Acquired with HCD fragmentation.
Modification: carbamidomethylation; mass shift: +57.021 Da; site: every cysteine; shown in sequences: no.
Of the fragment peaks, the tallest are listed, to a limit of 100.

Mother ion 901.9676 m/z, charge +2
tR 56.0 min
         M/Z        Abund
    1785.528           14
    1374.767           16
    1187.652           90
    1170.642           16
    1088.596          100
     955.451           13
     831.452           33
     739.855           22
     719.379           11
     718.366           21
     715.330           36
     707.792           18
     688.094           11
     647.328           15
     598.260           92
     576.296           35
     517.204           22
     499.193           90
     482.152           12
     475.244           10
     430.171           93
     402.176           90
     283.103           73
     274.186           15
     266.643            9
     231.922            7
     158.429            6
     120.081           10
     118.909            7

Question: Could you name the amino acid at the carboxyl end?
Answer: The residue is lysine (K).

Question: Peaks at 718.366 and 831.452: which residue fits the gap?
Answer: Subtraction gives 113.086, which matches the residue mass of leucine or isoleucine (L/I) (113.084).

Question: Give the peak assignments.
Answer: 120.08 imm(F); 283.10 b3; 402.18 a4; 430.17 b4; 475.24 y4; 499.19 b5-H2O; 517.20 b5; 576.30 y5; 598.26 b6-H2O; 647.33 y6; 715.33 b7; 718.37 y7; 831.45 y8; 955.45 b10-NH3; 1088.60 y11; 1170.64 y12-NH3; 1187.65 y12

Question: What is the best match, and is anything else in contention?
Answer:
- [Gln->pyro-Glu]-QGNFSVVGTVLAATQAEK, very strong

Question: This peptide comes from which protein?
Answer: Zinc finger C2HC domain-containing protein 1C (ZC2HC1C, Q53FD0), residues 183 to 200.

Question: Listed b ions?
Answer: b3, b4, b5 and b7.

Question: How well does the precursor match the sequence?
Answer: The theoretical m/z is 901.9678, which gives an error of -0.2 ppm.